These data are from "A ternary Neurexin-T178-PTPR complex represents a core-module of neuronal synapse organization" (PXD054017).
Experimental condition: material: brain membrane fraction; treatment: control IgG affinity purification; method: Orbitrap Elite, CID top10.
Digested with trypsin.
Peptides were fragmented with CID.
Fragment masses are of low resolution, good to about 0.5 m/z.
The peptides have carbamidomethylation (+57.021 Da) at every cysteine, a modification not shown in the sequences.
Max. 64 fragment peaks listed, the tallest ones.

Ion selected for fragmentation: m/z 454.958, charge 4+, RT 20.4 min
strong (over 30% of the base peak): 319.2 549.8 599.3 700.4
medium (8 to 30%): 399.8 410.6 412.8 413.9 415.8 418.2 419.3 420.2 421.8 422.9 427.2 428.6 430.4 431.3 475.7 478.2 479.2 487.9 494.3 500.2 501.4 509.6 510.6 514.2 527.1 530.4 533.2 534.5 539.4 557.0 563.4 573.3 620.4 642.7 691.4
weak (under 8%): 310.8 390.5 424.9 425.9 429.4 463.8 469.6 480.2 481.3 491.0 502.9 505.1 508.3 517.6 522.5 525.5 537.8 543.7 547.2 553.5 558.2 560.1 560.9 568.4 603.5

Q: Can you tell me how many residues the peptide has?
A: It has 17 residues.

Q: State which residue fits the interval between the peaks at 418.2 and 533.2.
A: Difference 115.0, in line with aspartate (D) (residue mass 115.0).

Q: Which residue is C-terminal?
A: R (arginine).

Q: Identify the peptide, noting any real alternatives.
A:
  RHSTEGEEGDVSDVGSR (secure)

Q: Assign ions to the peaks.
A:
y3 319.2
y4 418.2
b8++ 463.8
y5 533.2
b10++ 549.8
b11++ 599.3
y6 620.4
b12++ 642.7
b13++ 700.4

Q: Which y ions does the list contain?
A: y3, y4, y5 and y6.

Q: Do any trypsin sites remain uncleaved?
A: Missed sites: 1, after R1.

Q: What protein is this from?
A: F-box only protein 41 (Fbxo41, Q6NS60, Mus musculus), residues 474 to 490 (shared; other genes: 1).